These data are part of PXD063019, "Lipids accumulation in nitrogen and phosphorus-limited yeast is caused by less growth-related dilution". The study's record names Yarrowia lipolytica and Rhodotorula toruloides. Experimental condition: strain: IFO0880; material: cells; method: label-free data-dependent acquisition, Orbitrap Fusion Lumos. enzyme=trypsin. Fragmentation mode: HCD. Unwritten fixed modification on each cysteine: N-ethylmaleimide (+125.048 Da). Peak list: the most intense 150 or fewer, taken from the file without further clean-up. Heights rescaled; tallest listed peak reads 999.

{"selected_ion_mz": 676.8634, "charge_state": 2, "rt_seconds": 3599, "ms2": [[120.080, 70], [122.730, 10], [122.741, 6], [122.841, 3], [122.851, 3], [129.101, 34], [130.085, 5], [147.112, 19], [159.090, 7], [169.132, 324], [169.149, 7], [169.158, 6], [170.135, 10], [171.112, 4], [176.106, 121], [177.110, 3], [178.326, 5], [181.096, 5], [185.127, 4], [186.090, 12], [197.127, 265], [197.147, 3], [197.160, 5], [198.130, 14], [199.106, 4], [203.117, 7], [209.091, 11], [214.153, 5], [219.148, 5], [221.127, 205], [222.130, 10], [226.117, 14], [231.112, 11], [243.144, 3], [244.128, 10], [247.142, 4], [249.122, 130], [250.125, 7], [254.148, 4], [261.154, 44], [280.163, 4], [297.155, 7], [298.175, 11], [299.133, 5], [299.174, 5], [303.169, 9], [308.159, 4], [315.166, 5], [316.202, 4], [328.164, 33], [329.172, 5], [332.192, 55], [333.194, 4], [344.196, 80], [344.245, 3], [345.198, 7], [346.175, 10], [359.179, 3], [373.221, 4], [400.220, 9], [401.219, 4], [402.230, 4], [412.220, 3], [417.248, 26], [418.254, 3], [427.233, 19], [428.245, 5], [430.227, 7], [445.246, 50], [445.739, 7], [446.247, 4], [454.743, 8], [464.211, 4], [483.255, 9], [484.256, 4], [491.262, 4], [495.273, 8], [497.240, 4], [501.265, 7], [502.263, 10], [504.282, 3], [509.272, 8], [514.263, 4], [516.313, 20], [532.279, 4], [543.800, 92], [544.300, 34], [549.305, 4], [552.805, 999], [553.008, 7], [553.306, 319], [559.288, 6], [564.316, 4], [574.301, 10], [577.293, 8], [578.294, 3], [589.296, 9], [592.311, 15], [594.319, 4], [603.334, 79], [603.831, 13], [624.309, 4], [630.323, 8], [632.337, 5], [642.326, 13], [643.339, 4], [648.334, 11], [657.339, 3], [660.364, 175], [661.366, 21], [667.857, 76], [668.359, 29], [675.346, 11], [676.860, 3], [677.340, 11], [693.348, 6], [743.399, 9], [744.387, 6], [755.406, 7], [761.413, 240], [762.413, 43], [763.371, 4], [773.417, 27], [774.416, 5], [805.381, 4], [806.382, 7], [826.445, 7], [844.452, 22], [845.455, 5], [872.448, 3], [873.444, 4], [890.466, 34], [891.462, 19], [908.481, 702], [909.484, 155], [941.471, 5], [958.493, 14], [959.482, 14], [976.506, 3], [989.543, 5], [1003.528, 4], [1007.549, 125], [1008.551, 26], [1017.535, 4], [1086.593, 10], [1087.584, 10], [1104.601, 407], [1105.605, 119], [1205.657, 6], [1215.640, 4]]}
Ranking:
  FTPVFTGSALANK (confidence 99%)
Mods: none
Elemental formula: C63H97N15O18
Interpreted peaks:
552.805	y11^2
908.481	y9
1104.601	y11
169.132	internal-PV-CO
553.306	y11^2 iso1
197.127	internal-PV
761.413	y8
221.127	a2
660.364	y7
909.484	y9 iso1
249.122	b2
1007.549	y10
1105.605	y11 iso1
543.800	y11-H2O^2
344.196	internal-PVF
667.857	precursor-H2O^2
120.080	immonium F
332.192	y3
445.246	b4
261.154	y2
762.413	y8 iso1
129.101	y1-H2O
544.300	y11-H2O^2 iso1
890.466	y9-H2O
328.164	b3-H2O
668.359	precursor-H2O^2 iso1
417.248	a4
1008.551	y10 iso1
661.366	y7 iso1
516.313	y5
147.112	y1
427.233	b4-H2O
891.462	y9-H2O iso1
592.311	b5
198.130	internal-PV iso1
298.175	internal-TPV
231.112	b2-H2O
170.135	internal-PV-CO iso1
1087.584	y11-NH3
502.263	internal-PVFTG
244.128	y2-NH3
1086.593	y11-H2O
574.301	b5-H2O
222.130	a2 iso1
346.175	b3
589.296	internal-PVFTGS
743.399	y8-H2O
454.743	y9^2
495.273	y10-H2O^2
345.198	internal-PVF iso1
445.739	y9-H2O^2
250.125	b2 iso1
1205.657	y12
744.387	y8-NH3
219.148	internal-VF-CO
181.096	internal-TP-H2O
315.166	y3-NH3
428.245	y4-NH3
130.085	y1-NH3
989.543	y10-H2O
446.247	b4 iso1
564.316	a5
643.339	y7-NH3
1003.528	b10-H2O
247.142	internal-VF
199.106	internal-TP
185.127	internal-AL
280.163	internal-TPV-H2O
594.319	y12-H2O^2
333.194	y3 iso1
171.112	internal-TP-CO
676.860	precursor^2
418.254	a4 iso1
504.282	y10^2
243.144	y2-H2O